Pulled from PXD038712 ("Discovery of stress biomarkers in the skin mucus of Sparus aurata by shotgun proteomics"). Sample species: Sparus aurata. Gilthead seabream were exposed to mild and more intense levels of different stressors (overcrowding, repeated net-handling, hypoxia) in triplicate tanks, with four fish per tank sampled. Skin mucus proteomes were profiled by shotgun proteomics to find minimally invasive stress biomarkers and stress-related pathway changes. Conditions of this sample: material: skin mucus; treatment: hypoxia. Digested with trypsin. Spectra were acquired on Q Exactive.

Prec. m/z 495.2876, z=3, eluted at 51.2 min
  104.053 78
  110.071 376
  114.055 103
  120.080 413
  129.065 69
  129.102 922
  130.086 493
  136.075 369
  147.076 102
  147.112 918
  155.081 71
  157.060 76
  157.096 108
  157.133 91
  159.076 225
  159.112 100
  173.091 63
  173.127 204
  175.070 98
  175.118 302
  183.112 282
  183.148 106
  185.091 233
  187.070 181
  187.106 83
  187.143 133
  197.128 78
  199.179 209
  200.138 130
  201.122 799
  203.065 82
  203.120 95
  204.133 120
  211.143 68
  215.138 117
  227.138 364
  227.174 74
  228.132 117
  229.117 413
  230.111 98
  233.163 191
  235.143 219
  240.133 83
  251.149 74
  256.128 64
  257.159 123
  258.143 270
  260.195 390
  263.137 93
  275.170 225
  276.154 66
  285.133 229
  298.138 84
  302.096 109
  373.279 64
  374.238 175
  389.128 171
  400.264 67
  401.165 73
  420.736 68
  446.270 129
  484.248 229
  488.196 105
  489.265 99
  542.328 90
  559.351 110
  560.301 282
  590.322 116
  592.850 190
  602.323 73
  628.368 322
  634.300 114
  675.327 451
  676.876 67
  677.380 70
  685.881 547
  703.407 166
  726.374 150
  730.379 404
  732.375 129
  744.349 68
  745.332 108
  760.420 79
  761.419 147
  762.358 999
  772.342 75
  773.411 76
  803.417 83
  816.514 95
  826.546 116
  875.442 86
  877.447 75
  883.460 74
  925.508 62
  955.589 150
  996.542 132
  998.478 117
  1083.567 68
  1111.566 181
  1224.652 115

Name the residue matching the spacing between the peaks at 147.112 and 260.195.
The gap comes to 113.083. The residue that fits is leucine or isoleucine (L/I), residue mass 113.084.

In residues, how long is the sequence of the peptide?
It has 13 residues.

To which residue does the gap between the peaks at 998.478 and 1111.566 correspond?
A gap of 113.088 fits leucine or isoleucine (L/I), residue mass 113.084.

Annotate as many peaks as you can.
m/z 147.112: y1 +K
m/z 260.195: y2 +L
m/z 373.279: y3 +I
m/z 187.143: y3^2+
m/z 826.546: y7
m/z 955.589: y8 +E
m/z 542.328: y9^2+ +Q
m/z 592.850: y10^2+ +T
m/z 628.368: y11^2+ +A
m/z 685.881: y12^2+ +D
m/z 229.117: b2 +ID
m/z 745.332: b7
m/z 998.478: b9 +RP
m/z 1111.566: b10 +I
m/z 1224.652: b11 +I
m/z 129.102: y1-H2O
m/z 130.086: y1-NH3
m/z 676.876: y12-H2O^2+
m/z 201.122: a2
m/z 1083.567: a10
m/z 677.380: y12-H2O^2+ isotope

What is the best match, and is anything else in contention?
IDATQESRPIILK (0.99)

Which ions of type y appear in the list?
y1, y2, y3, y7, y8, y9, y10, y11 and y12.

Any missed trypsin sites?
None were missed.

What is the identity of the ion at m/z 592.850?
The peak at m/z 592.850 comes from y10^2+, that is, the last 10 residues (TQESRPIILK), charge 2+.

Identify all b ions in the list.
b2, b7, b9, b10 and b11.